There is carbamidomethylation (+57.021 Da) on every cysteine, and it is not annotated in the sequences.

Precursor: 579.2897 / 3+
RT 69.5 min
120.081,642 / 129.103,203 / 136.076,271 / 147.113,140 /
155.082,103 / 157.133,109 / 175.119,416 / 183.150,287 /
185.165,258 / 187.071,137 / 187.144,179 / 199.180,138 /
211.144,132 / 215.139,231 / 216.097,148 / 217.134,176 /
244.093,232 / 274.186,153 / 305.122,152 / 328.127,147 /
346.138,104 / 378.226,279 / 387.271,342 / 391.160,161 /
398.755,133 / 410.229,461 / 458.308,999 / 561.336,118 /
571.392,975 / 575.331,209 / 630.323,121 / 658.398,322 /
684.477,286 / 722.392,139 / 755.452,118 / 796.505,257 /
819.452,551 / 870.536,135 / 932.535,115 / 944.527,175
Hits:
#1 NEFSGDSEDALLAIVR: very strong, 99%
Molecular formula: C74H118N20O28
Calculated monoisotopic mass: 1734.8424 Da
Error: +2.8 ppm
Cleavages seen: 9 of 15
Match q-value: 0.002
Source protein: Annexin (PSYICH_LOCUS1839, A0A9P0G7L0)
Position in protein: 392-407
Species: Psylliodes chrysocephalus
Assigned peaks:
175.119 y1
274.186 y2
387.271 y3
458.308 y4
571.392 y5
684.477 y6
870.536 y8
244.093 b2
391.160 b3
216.097 a2
187.071 DA internal
120.081 immonium F

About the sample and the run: Origin (species): Psylliodes chrysocephalus. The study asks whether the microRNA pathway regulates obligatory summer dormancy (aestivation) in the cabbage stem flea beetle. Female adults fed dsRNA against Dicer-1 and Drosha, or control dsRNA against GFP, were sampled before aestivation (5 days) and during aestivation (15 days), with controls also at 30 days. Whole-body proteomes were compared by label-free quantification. Sample details: material: whole body, adult females (pool of 4). Digestion: trypsin. Instrument: Q Exactive, HCD.